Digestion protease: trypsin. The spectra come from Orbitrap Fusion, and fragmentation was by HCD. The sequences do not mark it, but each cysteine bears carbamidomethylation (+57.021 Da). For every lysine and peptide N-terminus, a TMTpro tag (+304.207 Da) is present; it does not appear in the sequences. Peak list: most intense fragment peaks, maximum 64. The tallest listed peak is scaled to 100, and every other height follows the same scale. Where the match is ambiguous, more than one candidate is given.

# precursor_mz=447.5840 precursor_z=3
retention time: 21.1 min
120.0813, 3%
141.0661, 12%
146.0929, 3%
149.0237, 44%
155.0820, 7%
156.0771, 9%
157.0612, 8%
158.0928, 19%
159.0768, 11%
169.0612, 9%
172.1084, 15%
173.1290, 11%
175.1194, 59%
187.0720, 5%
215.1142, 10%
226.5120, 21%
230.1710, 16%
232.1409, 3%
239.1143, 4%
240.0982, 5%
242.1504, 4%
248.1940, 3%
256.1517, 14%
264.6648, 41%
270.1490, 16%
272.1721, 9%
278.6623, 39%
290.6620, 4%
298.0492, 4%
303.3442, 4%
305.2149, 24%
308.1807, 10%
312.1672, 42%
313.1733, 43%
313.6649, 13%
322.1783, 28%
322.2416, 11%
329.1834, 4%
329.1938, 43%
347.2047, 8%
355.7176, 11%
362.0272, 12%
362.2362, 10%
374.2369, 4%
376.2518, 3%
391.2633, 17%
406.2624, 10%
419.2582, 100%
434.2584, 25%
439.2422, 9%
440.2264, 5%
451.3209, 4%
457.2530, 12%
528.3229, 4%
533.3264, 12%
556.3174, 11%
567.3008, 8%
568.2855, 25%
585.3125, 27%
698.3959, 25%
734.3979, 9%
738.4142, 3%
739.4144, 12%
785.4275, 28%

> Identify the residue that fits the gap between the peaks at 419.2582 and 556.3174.
Difference 137.0592, in line with histidine (H) (residue mass 137.0589).

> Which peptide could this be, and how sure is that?
NHSLQQPGR
P(correct): 99%

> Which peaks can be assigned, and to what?
419.2582 = b1 | 175.1194 = y1 | 313.1733 = b3-H2O 2+ | 329.1938 = y3 | 312.1672 = y3-NH3 | 278.6623 = b2 2+ | 785.4275 = y7 | 322.1783 = b3 2+ | 585.3125 = y5 | 698.3959 = y6 | 568.2855 = y5-NH3 | 305.2149 = tag ion | 158.0928 = y1-NH3 | 391.2633 = a1 | 270.1490 = b2-NH3 2+ | 313.6649 = b3-NH3 2+ | 457.2530 = y4 | 739.4144 = b4-NH3 | 556.3174 = b2 | 215.1142 = y2-NH3 | 439.2422 = y4-H2O | 155.0820 = internal PG | 440.2264 = y4-NH3 | 329.1834 = internal SLQ | 528.3229 = a2 | 242.1504 = internal LQ | 232.1409 = y2

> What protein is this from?
Microtubule-associated protein, RP/EB family, member 2 (AABR07031491.2, A0ABK0L5I8), residues 10 to 18.

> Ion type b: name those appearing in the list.
b1, b2 and b3.